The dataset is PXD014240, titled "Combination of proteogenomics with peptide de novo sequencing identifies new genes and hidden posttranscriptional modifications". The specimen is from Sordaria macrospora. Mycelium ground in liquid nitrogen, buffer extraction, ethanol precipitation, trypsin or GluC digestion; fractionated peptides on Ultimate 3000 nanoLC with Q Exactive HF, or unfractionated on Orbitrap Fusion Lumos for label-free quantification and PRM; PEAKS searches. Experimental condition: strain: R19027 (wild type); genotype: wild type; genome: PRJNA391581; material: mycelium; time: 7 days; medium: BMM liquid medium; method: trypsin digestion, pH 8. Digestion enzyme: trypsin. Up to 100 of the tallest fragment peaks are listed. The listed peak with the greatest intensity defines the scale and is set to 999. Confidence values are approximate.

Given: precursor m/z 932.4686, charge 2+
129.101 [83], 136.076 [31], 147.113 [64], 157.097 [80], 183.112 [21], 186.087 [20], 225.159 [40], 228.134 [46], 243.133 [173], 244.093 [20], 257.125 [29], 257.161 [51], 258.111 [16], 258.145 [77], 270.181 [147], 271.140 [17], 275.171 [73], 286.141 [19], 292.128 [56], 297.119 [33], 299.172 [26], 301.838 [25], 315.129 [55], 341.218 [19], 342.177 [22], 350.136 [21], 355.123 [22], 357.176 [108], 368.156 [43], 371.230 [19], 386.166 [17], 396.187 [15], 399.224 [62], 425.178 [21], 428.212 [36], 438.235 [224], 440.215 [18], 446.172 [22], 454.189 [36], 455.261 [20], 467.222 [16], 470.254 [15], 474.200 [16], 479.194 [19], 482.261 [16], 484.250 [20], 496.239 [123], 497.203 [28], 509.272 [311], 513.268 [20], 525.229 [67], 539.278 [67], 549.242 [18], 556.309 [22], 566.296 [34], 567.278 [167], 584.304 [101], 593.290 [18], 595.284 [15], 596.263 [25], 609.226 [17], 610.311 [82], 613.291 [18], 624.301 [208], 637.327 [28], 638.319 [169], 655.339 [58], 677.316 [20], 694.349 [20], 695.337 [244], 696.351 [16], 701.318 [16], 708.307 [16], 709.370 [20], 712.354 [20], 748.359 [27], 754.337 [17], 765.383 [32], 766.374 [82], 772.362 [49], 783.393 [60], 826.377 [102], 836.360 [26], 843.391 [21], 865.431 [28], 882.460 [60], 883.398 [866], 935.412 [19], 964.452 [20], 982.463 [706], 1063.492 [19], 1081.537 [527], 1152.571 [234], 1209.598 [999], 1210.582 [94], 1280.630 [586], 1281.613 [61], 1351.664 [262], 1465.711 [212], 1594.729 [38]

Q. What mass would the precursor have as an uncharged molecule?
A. In daltons, 1862.923, from (m/z − 1.00728) × 2.

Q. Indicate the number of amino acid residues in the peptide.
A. 19 amino acid residues.

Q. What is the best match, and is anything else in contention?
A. GVLENAAGAVVGMADAYQK
Posterior probability: 0.99
Other possibilities: -

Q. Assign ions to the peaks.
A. 147.11 y1+ +K | 275.17 y2+ +Q | 438.24 y3+ +Y | 509.27 y4+ +A | 624.30 y5+ +D | 695.34 y6+ +A | 826.38 y7+ +M | 883.40 y8+ +G | 982.46 y9+ +V | 1081.54 y10+ +V | 1152.57 y11+ +A | 1209.60 y12+ +G | 1280.63 y13+ +A | 1351.66 y14+ +A | 1465.71 y15+ +N | 157.10 b2+ +GV | 270.18 b3+ +L | 399.22 b4+ +E | 513.27 b5+ +N | 584.30 b6+ +A | 655.34 b7+ +A | 783.39 b9+ +GA | 882.46 b10+ +V | 257.16 y2-H2O+ | 258.15 y2-NH3+ | 964.45 y9-H2O+ | 496.24 b5-NH3+ | 566.30 b6-H2O+ | 567.28 b6-NH3+ | 637.33 b7-H2O+ | 638.32 b7-NH3+ | 694.35 b8-H2O+ | 765.38 b9-H2O+ | 766.37 b9-NH3+ | 129.10 a2+ | 371.23 a4+ | 556.31 a6+ | 186.09 int NA | 228.13 int GAV | 243.13 int LE | 244.09 int EN | 257.13 int NAA | 271.14 int AAGA | 292.13 int YQ | 297.12 int ENA-H2O | 299.17 int AGAV | 315.13 int ENA | 350.14 int DAY | 357.18 int LEN | 386.17 int ENAA | 428.21 int LENA | 136.08 imm(Y)

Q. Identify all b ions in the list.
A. b2, b3, b4, b5, b6, b7, b9 and b10.

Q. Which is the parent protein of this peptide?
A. Uncharacterized protein (SMACR_01553, A0A8S9A366), residues 166 to 184.

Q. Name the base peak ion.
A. Ion: y12+. m/z: 1209.598. Corresponds to the last 12 residues (GAVVGMADAYQK), charge 1+.